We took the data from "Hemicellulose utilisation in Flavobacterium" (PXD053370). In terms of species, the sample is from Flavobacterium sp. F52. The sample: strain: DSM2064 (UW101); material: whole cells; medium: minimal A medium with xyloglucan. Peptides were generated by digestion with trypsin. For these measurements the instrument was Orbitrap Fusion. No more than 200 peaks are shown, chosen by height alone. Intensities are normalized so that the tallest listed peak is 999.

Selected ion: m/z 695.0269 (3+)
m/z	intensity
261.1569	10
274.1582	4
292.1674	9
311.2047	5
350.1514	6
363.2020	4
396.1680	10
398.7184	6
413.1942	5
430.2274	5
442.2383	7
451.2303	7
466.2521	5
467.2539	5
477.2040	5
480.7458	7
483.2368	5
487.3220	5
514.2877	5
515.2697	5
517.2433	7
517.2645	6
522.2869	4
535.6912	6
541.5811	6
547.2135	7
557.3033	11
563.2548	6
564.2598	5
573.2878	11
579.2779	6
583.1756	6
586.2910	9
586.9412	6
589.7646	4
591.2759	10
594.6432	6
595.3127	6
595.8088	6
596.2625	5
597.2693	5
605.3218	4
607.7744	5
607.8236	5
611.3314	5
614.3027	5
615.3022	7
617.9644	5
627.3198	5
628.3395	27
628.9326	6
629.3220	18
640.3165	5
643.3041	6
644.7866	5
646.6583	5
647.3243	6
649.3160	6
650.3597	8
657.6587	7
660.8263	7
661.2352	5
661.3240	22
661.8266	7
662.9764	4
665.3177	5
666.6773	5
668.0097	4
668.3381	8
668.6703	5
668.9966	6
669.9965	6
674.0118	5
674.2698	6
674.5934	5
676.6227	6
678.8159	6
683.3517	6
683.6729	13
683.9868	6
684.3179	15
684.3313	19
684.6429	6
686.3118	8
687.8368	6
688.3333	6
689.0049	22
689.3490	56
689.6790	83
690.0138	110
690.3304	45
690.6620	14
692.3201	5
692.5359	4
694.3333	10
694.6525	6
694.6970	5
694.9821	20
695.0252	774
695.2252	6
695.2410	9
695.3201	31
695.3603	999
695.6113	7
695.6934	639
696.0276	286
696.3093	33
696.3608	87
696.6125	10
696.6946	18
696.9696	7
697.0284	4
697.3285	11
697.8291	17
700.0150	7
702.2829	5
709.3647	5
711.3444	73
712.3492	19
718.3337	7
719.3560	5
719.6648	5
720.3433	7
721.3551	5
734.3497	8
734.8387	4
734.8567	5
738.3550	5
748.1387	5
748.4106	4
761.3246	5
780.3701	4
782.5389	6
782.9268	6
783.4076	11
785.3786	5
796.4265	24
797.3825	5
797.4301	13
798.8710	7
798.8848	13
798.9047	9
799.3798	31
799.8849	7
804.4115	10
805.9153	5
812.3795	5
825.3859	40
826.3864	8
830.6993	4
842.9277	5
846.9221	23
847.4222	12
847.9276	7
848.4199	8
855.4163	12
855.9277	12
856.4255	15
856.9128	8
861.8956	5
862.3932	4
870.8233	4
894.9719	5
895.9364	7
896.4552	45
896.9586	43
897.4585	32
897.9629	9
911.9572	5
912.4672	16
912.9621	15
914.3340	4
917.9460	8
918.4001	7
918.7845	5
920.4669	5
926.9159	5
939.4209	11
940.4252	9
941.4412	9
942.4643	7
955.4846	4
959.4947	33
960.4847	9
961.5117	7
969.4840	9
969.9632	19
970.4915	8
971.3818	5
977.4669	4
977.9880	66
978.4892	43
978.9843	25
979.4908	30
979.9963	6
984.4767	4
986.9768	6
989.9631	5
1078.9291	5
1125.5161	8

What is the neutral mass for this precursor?
Neutral mass = 3 × (m/z − 1.00728) = 2082.059 Da.

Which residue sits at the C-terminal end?
The residue is lysine (K).

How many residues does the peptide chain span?
17 residues.

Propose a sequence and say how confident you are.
{"KYVEEIDRESAFEILNK": 0.99}

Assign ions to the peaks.
695.0252 p^3+, 690.0138 p-17^3+ M+2, 689.6790 p-17^3+ M+1, 977.9880 y16^2+, 689.3490 p-17^3+, 896.4552 y15^2+, 896.9586 y15^2+ M+1, 978.4892 y16^2+ M+1, 897.4585 y15^2+ M+2, 979.4908 y16^2+ M+3, 978.9843 y16^2+ M+2, 846.9221 y14^2+, 798.8848 b13^2+, 847.4222 y14^2+ M+1, 855.4163 b14^2+, 573.2878 b9-17^2+, 261.1569 y2, 292.1674 b2, 897.9629 y15^2+ M+3, 960.4847 b16-17^2+, 969.4840 y16-17^2+, 734.3497 b12^2+, 660.8263 b11^2+, 847.9276 y14^2+ M+2, 517.2645 b8^2+, 595.8088 y10-17^2+ M+1, 649.3160 b5, 595.3127 y10-17^2+, 709.3647 y12-17^2+, 911.9572 b15^2+, 734.8567 b12^2+ M+1, 487.3220 y4, 274.1582 b2-18
Probably mixed in: KSVANGAPAYWNNPYFER (3+), giving 451.2303 y3, 557.3033 b6, 628.3395 b7, 711.3444 y5, 796.4265 b9, 825.3859 y6, 959.4947 b10